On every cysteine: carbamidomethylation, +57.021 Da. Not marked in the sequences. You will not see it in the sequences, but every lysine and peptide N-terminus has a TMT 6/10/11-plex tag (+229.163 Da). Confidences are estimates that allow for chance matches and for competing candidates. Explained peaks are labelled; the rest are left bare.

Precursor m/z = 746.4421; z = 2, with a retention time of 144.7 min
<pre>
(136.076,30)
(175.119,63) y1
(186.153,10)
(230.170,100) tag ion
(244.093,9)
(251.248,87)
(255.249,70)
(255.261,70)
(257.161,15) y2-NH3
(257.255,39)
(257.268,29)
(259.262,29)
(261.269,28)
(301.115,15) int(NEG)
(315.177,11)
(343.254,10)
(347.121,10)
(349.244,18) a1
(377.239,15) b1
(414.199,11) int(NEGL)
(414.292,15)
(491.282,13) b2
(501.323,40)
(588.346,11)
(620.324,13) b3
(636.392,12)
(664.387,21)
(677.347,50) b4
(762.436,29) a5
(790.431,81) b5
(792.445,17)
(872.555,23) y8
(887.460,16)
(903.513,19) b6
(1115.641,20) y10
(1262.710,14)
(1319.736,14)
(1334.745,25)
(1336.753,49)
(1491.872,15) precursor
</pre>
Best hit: FNEGLITTIVR, 0.99
Monoisotopic mass: 1490.8660 Da
Explained intensity: 43%
Bonds covered: 7 of 10
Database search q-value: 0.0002

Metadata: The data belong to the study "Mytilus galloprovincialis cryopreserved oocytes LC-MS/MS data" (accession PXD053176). The sample analysed here came from Mytilus galloprovincialis. Sample details: material: oocytes; multiplexed conditions: seawater control, DMSO 1.5 M, ethylene glycol 1.5 M, each cryoprotectant with flash freezing or monitored slow freezing; fraction: 6. The peptides come from proteins digested with trypsin. Instrument for these spectra: LTQ Orbitrap Elite.